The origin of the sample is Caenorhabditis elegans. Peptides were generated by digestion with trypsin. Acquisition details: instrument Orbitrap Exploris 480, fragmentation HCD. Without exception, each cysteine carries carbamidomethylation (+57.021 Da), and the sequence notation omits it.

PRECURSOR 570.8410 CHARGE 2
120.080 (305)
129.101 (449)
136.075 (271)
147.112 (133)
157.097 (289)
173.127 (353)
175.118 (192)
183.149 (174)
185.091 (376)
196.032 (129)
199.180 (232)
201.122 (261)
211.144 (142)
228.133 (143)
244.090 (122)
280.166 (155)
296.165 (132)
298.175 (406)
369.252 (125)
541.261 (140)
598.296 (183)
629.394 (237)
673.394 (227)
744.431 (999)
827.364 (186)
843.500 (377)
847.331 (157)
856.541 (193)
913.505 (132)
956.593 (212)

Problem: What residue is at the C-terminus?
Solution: Arginine (R).

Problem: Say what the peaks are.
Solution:
- 175.118: y1 +R
- 673.394: y6
- 744.431: y7 +A
- 843.500: y8 +V
- 956.593: y9 +L
- 185.091: b2 +SP
- 298.175: b3 +L
- 280.166: b3-18
- 157.097: a2
- 173.127: internal-SL-28
- 183.149: internal-PL-28
- 201.122: internal-SL
- 211.144: internal-PL

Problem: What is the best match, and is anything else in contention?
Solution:
#1 SPLVAQSLLGR [high, 99%]

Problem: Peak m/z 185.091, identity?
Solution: The identity of the m/z 185.091 peak is b2: the first 2 residues (SP), charge 1+.